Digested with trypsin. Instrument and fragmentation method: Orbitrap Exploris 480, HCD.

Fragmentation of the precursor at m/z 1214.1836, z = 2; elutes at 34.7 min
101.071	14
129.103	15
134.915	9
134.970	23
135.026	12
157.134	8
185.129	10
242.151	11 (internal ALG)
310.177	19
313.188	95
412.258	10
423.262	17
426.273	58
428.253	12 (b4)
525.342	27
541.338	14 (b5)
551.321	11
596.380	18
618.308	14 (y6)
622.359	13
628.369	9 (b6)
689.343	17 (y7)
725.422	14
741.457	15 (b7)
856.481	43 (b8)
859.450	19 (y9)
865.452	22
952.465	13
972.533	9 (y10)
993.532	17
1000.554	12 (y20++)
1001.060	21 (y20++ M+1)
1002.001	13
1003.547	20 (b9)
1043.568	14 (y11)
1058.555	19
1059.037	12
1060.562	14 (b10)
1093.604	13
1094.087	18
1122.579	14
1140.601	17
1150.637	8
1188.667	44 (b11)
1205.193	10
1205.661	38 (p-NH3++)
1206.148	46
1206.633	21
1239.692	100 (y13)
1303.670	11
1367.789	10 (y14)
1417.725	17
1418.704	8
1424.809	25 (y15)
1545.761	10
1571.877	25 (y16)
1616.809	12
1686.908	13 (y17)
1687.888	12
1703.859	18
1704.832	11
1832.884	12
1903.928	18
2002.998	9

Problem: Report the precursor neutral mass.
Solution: Subtract 1.00728 from the m/z and multiply the result by 2: 2426.353 Da.

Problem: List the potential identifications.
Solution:
* KIADLSLDFGKPVALGIAGPGMTR [very high, 99%]